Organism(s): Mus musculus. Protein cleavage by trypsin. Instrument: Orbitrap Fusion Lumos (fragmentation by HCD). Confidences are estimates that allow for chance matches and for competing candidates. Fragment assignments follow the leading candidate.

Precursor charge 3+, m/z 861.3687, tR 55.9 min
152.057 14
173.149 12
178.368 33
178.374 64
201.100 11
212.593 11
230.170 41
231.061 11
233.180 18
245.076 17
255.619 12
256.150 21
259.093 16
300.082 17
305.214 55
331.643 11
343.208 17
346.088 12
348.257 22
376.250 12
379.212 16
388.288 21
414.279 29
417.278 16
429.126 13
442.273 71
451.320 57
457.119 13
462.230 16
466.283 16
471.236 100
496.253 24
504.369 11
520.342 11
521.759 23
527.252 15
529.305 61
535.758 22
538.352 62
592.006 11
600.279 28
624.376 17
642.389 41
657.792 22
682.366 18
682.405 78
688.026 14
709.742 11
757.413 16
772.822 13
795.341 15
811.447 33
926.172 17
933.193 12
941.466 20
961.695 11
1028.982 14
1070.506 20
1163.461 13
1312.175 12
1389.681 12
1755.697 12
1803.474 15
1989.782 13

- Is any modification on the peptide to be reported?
  The answer is yes: a TMTpro tag on the N-terminus, phosphorylation on S5 and a TMTpro tag on K17.

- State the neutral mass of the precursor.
  The m/z less the proton mass (1.00728), all multiplied by 3, is 2581.084 Da.

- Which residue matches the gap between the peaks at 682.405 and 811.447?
  Delta = 129.042; match: glutamate (E) (residue mass 129.043).

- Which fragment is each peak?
  int. DD = 231.061 | int. DE = 245.076 | b2-18(2+) = 256.150 | int. EE = 259.093 | whole tag = 305.214 | int. DDD = 346.088 | b4(2+) = 379.212 | a1 = 414.279 | b1 = 442.273 | y1 = 451.320 | b6-98(2+) = 471.236 | y2-18 = 520.342 | b2 = 529.305 | b7-98(2+) = 535.758 | y2 = 538.352 | b8-98(2+) = 600.279 | b3-18 = 624.376 | b3 = 642.389 | b9-98(2+) = 657.792 | y4 = 682.405 | b4 = 757.413 | b11-98(2+) = 772.822 | y5 = 811.447 | b6-98 = 941.466 | b7-98 = 1070.506

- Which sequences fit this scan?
  #1 [TMTpro]-HSLDS[Phospho]DEEDDDEEGSSK[TMTpro], confident, 99%

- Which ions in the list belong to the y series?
  y1, y2, y4 and y5.

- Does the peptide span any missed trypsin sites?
  None present.

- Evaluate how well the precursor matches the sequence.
  Calculation gives m/z 861.3685, hence an error of +0.2 ppm.